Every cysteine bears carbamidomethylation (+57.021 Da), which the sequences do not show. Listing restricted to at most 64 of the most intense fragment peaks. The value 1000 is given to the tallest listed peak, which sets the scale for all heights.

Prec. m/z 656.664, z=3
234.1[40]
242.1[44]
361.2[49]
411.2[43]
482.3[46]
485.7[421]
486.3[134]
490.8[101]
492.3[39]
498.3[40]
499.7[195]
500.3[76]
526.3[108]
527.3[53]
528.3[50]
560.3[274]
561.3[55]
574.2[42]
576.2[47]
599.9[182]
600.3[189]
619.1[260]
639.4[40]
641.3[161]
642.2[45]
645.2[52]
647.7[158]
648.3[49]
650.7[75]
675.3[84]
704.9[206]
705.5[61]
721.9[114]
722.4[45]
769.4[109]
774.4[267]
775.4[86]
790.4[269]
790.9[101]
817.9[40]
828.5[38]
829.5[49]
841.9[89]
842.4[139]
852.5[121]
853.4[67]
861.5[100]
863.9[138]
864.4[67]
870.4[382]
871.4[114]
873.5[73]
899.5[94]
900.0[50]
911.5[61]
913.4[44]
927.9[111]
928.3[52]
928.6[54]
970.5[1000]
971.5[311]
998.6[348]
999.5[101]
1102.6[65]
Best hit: LGAFHDQTKPVVDYYSK - 99%
PTMs: none
Molecular formula: C91H134N22O27
Calculated monoisotopic mass: 1966.9789 Da
Explained intensity: 73%
Backbone bonds with an ion: 15 of 16
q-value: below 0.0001
Organism: Prymnesium parvum
Assignments:
y8 970.5
y8 2+ 485.7
b8 870.4
b9 998.6
y8 isotope 971.5
y4 560.3
y13 2+ 790.4
y6 774.4
y16 3+ 619.1
b13 2+ 704.9
b9 2+ 499.7
y10 2+ or y15 3+ 600.3
b6 641.3
b12 2+ 647.7
y14 2+ 863.9
y12 2+ 721.9
b8 isotope 871.4
y16 2+ 927.9
b7 769.4
b5 526.3
b9 isotope 999.5
b9-H2O 2+ 490.8
y15 2+ 899.5
y6 isotope 775.4
y5 675.3
y7 873.5
b16 2+ 911.5
y4 isotope 561.3
b6 isotope 642.2
b3 242.1
y2 234.1
a5 498.3

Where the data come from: The biological source of the sample is Prymnesium parvum. The sample: strain: 12B1; material: lyophilized cell pellet; extract: tryptic peptides (urea/SDS lysate). The protease here was trypsin. Run on Orbitrap Fusion, fragmented with CID. Fragment m/z values are accurate only to about 0.5.